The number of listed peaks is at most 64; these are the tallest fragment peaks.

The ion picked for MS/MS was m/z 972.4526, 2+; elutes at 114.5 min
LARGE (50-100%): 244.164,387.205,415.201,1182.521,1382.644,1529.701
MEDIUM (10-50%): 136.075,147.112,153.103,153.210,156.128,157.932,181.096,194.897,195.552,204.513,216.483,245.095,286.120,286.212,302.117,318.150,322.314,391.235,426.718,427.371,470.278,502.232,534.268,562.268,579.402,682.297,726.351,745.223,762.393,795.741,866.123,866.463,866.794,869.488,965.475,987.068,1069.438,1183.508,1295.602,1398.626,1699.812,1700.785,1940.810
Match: PM[Oxidation]GIFSILEEEC[Carbamidomethyl]MFPK - likely, 70% / P[Oxidation]MGIFSILEEEC[Carbamidomethyl]MFPK - long shot, 30%
Precursor neutral mass: 1942.891 Da
Identified fragments for the leading candidate: y2 = 244.164; b4 = 415.201; y9 = 1182.521; y12 = 1529.701; a4 = 387.205; y11 = 1382.644; b2 = 245.095; y10 = 1295.602; y14 = 1699.812; b3 = 302.117; b5 = 562.268; y8 = 1069.438; y3 = 391.235; y5 = 682.297; b7 = 762.393; y1 = 147.112; b2-64 = 181.096; int(M[Oxidation]GI) = 318.150

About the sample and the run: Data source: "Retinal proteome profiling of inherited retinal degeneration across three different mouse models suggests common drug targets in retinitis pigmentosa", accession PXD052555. The sample was obtained from Mus musculus. Experimental condition: material: retina; genotype: Pde6b rd10 homozygous; health: retinitis pigmentosa model; time: postnatal day 38; setting: dark rearing to postnatal day 28, then cyclic light rearing for 9 days; sex: female. Proteins were proteolysed with trypsin. Which instrument and fragmentation? Q Exactive and HCD.